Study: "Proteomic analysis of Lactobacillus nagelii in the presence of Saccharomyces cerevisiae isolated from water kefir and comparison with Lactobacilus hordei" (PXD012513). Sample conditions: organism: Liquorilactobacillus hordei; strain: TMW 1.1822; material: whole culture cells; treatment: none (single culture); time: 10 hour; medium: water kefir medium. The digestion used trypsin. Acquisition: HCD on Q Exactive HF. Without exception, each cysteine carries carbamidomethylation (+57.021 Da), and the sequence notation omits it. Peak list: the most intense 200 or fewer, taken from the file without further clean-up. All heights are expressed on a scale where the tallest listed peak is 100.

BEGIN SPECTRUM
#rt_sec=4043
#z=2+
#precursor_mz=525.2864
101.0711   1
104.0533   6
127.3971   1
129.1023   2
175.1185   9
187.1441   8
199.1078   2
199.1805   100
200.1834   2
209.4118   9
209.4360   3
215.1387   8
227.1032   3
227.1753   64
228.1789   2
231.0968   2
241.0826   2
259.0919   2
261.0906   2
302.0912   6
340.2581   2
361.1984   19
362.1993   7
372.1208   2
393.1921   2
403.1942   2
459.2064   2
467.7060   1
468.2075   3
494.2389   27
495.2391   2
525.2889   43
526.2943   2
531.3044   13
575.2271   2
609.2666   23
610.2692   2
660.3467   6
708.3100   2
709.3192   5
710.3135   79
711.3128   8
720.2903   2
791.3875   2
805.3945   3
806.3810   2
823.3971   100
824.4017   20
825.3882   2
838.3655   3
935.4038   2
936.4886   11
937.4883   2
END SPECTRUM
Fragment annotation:
| m/z | ion |
|---|---|
| 104.0533 | imm M |
| 175.1185 | y1 |
| 187.1441 | int(LT-CO) |
| 199.1805 | a2 |
| 200.1834 | a2 iso1 |
| 215.1387 | int(LT) |
| 227.1753 | b2 |
| 228.1789 | b2 iso1 |
| 340.2581 | b3 |
| 393.1921 | y3 |
| 403.1942 | y7-H2O^2 |
| 494.2389 | y4 |
| 495.2391 | y4 iso1 |
| 525.2889 | prec^2 |
| 609.2666 | y5 |
| 610.2692 | y5 iso1 |
| 710.3135 | y6 |
| 711.3128 | y6 iso1 |
| 805.3945 | y7-H2O |
| 823.3971 | y7 |
| 824.4017 | y7 iso1 |
| 936.4886 | y8 |
| 937.4883 | y8 iso1 |
Assignment: LLLTDTSMR
Certainty: high, 99%
Mods: none
Theoretical neutral mass: 1048.5587 Da
Precursor mass error: -0.4 ppm
Bond coverage: 7 of 8
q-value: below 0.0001
Source protein: Pyruvate carboxylase (BSQ49_07335, A0A3Q8CDK1)
Order not shown by the fragments: S7-M8